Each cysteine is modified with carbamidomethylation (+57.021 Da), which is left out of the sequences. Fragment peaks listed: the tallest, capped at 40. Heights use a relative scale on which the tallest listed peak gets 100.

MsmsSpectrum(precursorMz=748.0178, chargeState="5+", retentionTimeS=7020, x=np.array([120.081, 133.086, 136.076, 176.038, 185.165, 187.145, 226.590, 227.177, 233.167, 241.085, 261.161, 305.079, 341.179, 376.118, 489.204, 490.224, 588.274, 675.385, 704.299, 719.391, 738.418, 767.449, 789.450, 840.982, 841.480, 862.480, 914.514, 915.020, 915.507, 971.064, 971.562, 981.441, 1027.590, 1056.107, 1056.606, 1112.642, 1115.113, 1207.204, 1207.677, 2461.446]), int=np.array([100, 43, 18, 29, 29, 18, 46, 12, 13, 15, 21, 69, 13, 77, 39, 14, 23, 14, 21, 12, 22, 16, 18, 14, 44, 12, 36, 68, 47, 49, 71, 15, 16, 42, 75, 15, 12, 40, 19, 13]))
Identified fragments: 675.39 -> y11 2+, 767.45 -> y13 2+, 840.98 -> y14 2+, 914.51 -> y15 2+, 971.06 -> y16 2+, 1027.59 -> y17 2+, 1056.11 -> y18 2+, 1112.64 -> y19 2+, 176.04 -> b1, 305.08 -> b2, 376.12 -> b3, 489.20 -> b4, 588.27 -> b5, 981.44 -> b8-H2O, 227.18 -> int LL, 233.17 -> int FL-CO, 261.16 -> int FL, 120.08 -> F immonium, 136.08 -> Y immonium, 915.02 -> y15 2+ M+1, 971.56 -> y16 2+ M+1, 1056.61 -> y18 2+ M+1
Assignment: (+27.99)-M(+15.99)EALVYTFLLVSTLGIIFFAIFFREPPKISTK
Estimated confidence: low
Also possible: none found
Precursor neutral mass: 3735.053 Da

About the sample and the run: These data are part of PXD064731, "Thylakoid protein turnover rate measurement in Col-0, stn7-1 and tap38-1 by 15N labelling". The sample material stems from Arabidopsis thaliana. Experimental condition: strain: Col-0; genotype: wild type; treatment: 15N metabolic labelling. The proteins had been digested by trypsin. The instrument was Orbitrap Exploris 240, and the fragmentation method was HCD.